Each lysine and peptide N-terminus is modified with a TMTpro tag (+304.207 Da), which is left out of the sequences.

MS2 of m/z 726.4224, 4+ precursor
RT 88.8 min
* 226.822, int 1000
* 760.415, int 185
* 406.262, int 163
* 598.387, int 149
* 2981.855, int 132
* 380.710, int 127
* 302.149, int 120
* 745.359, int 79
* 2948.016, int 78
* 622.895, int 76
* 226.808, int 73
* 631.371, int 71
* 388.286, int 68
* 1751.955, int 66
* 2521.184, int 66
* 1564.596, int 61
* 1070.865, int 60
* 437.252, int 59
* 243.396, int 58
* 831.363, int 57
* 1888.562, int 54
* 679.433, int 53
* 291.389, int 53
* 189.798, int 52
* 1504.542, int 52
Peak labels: 406.262 b(1); 598.387 y(2); 622.895 y(5)^2; 631.371 b(3); 679.433 y(6)^2; 760.415 b(4)
Proposed sequence: TPQELQSSLQELDKVFK - good
Modifications: only the fixed ones
Calculated monoisotopic mass: 2901.6633 Da
Precursor mass error: -1.0 ppm
Share of listed intensity explained: 23%
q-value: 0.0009
Source protein: TIGR03545 family protein (Bd2946, Q6MJ40)
Precursor neutral mass: 2901.660 Da
Residues the ladder does not order: P2-Q3, L5-E11, D13-V15, F16-K17

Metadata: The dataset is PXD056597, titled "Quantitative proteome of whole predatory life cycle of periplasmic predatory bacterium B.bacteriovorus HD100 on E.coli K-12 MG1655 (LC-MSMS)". The sample is from Bdellovibrio bacteriovorus HD100. Sample conditions: strain: HD100 and K-12 MG1655; material: cell pellet; genotype: wild type; medium: Ca/HEPES buffer. Protease for the digest: trypsin. Run on Orbitrap Fusion Lumos.